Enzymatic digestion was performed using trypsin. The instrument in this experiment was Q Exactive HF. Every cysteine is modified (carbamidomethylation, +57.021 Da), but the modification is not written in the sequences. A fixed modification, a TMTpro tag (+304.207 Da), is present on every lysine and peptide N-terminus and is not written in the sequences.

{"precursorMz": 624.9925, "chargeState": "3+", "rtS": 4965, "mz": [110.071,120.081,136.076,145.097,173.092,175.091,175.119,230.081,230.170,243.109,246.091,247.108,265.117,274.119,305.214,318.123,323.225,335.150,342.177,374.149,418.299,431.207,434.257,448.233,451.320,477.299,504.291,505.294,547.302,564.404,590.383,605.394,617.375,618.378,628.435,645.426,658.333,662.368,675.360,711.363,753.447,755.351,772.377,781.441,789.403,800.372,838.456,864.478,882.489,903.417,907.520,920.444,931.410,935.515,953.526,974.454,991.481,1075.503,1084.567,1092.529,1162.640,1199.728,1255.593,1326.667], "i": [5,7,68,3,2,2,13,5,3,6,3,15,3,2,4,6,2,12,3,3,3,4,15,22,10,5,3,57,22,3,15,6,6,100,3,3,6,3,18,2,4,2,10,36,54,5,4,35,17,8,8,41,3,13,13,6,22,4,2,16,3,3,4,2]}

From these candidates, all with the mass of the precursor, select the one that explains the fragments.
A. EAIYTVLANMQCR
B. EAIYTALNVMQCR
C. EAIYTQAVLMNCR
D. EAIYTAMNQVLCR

Selected: D, EAIYTAMNQVLCR.

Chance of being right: 99%
Annotation: 136.076 Y immonium, 145.097 int(TA-CO), 173.092 int(TA), 175.119 y1, 243.109 int(NQ), 246.091 int(MN), 247.108 int(YT-H2O), 265.117 int(YT), 274.119 int(LC), 305.214 cleaved tag, 318.123 y2-NH3, 335.150 y2, 342.177 int(NQV), 374.149 int(MNQ), 431.207 y3-NH3, 434.257 b1, 448.233 y3, 477.299 a2, 505.294 b2, 547.302 y4, 590.383 a3, 618.378 b3, 658.333 y5-NH3, 675.360 y5, 753.447 a4, 772.377 y6-NH3, 781.441 b4, 789.403 y6, 864.478 b5-H2O, 882.489 b5, 903.417 y7-NH3, 920.444 y7, 935.515 b6-H2O, 953.526 b6, 974.454 y8-NH3, 991.481 y8, 1075.503 y9-NH3, 1084.567 b7, 1092.529 y9, 1255.593 y10, 1326.667 b9